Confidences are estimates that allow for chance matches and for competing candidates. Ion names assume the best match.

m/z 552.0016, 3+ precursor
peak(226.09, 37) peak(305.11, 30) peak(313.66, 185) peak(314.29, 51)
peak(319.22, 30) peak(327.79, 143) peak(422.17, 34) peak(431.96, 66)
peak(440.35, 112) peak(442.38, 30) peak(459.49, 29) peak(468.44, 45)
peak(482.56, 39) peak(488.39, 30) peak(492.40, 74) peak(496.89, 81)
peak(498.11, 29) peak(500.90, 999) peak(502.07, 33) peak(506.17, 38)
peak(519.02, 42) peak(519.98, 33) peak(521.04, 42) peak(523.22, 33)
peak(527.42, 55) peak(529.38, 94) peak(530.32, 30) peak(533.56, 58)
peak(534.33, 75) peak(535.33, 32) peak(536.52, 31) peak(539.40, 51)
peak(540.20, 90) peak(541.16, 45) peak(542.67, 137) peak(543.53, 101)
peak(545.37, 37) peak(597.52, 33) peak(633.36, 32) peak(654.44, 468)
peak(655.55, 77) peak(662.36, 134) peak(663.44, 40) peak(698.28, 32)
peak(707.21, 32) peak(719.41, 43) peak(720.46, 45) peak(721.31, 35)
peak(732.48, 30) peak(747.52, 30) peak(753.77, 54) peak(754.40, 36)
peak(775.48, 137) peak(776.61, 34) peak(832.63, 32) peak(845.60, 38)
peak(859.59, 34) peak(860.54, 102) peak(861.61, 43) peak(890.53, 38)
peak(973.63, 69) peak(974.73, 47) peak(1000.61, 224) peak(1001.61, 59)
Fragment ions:
662.36 y6
775.48 y7 +I
1000.61 y9 +PQ
500.90 y9^2+
314.29 b2 +[+57.0215]-KK
442.38 b3 +Q
654.44 b5 +IV
327.79 b5^2+
440.35 b7^2+ +PQ
496.89 b8^2+ +I
655.55 b5 isotope
663.44 y6 isotope
776.61 y7 isotope
1001.61 y9 isotope
Best candidate: [+57.0215]-KKQIVPQITEALTK
Confidence in the match: 0.50
Could also be: KK[+57.0215]QIVPQITEALTK 0.15; K[+57.0215]KQIVPQITEALTK 0.10
The doubt is over which residue is modified.
Precursor neutral mass: 1652.983 Da

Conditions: The sample material stems from Staphylococcus aureus subsp. aureus str. Newman. Sample details: strain: Newman; material: cells; medium: chemically defined medium without methionine; treatment: methionine addition after methionine deprivation; dose: 10 mM methionine; time: 60 min after methionine addition; method: Orbitrap Elite, label-free. Peptides were generated by digestion with trypsin. Precursors were fragmented using CID. Fragment masses are of low resolution, good to about 0.5 m/z.